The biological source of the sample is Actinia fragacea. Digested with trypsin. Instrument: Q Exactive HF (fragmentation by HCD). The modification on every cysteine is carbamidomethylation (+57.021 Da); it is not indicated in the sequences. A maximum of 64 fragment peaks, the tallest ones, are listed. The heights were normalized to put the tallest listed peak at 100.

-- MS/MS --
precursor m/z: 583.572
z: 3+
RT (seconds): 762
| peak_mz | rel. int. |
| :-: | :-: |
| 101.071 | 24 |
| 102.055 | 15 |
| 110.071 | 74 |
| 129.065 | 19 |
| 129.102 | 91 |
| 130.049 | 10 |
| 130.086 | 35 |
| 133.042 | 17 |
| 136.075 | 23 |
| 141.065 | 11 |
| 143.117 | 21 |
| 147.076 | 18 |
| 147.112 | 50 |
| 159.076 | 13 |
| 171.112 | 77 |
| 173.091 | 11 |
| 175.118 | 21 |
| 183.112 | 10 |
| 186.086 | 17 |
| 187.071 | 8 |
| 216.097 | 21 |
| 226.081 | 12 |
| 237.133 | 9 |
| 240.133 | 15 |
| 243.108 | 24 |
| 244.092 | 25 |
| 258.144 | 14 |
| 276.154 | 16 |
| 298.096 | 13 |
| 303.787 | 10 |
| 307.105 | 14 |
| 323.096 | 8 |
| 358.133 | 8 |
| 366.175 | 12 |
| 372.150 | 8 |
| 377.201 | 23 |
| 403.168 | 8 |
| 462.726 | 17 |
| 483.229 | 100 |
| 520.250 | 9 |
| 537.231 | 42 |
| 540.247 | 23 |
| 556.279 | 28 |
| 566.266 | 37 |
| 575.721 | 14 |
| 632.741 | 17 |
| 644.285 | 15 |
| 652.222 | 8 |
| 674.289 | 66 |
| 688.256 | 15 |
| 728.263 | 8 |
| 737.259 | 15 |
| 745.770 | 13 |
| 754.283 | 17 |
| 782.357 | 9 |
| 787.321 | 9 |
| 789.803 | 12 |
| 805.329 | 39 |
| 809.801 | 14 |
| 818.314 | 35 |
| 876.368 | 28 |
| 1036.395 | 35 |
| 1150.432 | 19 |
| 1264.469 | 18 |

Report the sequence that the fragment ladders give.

Precursor m/z 583.572, charge 3+, neutral mass 1747.694 Da.

y ions, from the C-terminus, starting at water plus a proton (19.018):
y1 147.112: +128.094 = K
y2 276.154: +129.042 = E
y3 377.201: +101.047 = T
y4 537.231: +160.030 = C(+57.02)
y5 674.289: +137.058 = H
y6 805.329: +131.040 = M
y7 876.368: +71.039 = A
y8 1036.395: +160.027 = C(+57.02)
y9 1150.432: +114.037 = N
y10 1264.469: +114.037 = N
From the last y ion up to MH+: 484.23 = an unread stretch

Combined: (484.23 Da)NNCAMHCTEK. These steps give only the mass of each gap.

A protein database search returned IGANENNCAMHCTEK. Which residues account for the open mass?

484.23 = IGANE (calculated 484.228)
The peptide's calculated mass is 1747.708 Da.

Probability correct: 99%
Peak assignments: int GA-CO (101.071), immonium E (102.055), immonium H (110.071), int GA (129.065), y1-H2O (129.102), y1-NH3 (130.086), immonium C(cam) (133.042), a2 (143.117), y1 (147.112), b2 (171.112), int AN (186.086), int NE-CO (216.097), int NE-H2O (226.081), int GAN (243.108), int NE (244.092), y2-H2O (258.144), y2 (276.154), int HC (298.096), int NEN (358.133), int GANE (372.150), y3 (377.201), y6(2+) (403.168), y4 (537.231), y9(2+) (575.721), y10(2+) (632.741), y5 (674.289), y11-H2O(2+) (688.256), y12-NH3(2+) (745.770), y12(2+) (754.283), y6-H2O (787.321), y13(2+) (789.803), y6 (805.329), y14-NH3(2+) (809.801), y14(2+) (818.314), y7 (876.368), y8 (1036.395), y9 (1150.432), y10 (1264.469)